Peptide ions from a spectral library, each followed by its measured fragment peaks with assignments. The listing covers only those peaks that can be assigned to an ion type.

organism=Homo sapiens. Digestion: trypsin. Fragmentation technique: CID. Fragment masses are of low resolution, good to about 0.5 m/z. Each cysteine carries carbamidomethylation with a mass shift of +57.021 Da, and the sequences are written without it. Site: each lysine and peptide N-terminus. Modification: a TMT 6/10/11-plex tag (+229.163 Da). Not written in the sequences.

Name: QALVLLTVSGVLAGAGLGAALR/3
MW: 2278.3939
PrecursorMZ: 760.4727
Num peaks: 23
288.12 237 y2+
359.20 149 y3+
430.18 999 y4+
431.25 196 y4+ M+1
487.31 686 y5+
600.47 280 y6+
641.38 156 b4+
655.82 569 b11++
657.28 483 y7+
658.21 158 y7+ M+1
712.49 444 b12++
728.27 218 y8+
748.03 583 b13++
776.38 300 b14++
785.35 722 y9+
786.50 163 y9+ M+1
840.30 474 b16++
856.39 203 y10+
867.45 160 b6+
897.04 392 b17++
925.48 491 b18++
926.19 170 y20++
961.52 163 y21++ or b19++
Match probability: 99%

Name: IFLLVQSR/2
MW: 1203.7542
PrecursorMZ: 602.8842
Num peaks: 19
175.11 36 y1+
262.13 36 y2+
315.30 261 a1+
343.24 390 b1+
373.14 95 y3-NH3+
390.22 52 y3+
462.23 48 a2+
489.20 226 y4+
490.25 482 b2+
491.34 42 b2+ M+1
575.28 96 a3+
593.95 475 parent-H2O++
715.37 227 y6+
716.49 644 b4+
815.55 519 b5+
862.37 999 y7+
863.43 138 y7+ M+1
943.50 216 b6+
944.64 27 b6+ M+1
Match probability: 99%

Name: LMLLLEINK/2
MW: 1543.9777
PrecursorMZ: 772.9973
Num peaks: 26
315.23 152 a1+
343.14 382 b1+
376.29 440 y1+
473.19 85 y2-NH3+
474.16 606 b2+
490.21 519 y2+
559.22 105 a3+
587.29 752 b3+
588.44 96 b3+ M+1
602.14 119 y8++
603.30 751 y3+
604.39 140 y3+ M+1
700.31 999 b4+
701.31 99 b4+ M+1
732.45 834 y4+
764.17 773 parent-H2O++
813.40 493 b5+
814.45 108 b5+ M+1
845.47 935 y5+
942.47 678 b6+
943.43 134 b6+ M+1
958.55 744 y6+
1055.69 478 b7+
1071.72 490 y7+
1169.54 111 b8+
1202.86 438 y8+
Match probability: 99%

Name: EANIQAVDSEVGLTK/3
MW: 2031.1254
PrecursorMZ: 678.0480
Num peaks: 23
376.28 619 y1+
377.24 81 y1+ M+1
428.88 95 b6++
477.27 442 y2+
535.91 85 b8++
544.25 32 b3+
579.30 75 b9++
590.34 130 y3+
624.49 32 y10++
629.35 138 y4-H2O+ or a4+
634.89 249 b10-H2O++
643.69 125 b10++
647.41 319 y4+
648.51 57 y4+ M+1
693.56 223 b11++
721.91 441 b12++
746.33 86 y5+
778.51 513 b13++
819.99 92 b14-H2O++
828.98 999 b14++
856.45 82 b6+
937.48 57 b7-H2O+
1070.45 41 b8+
Match probability: 99%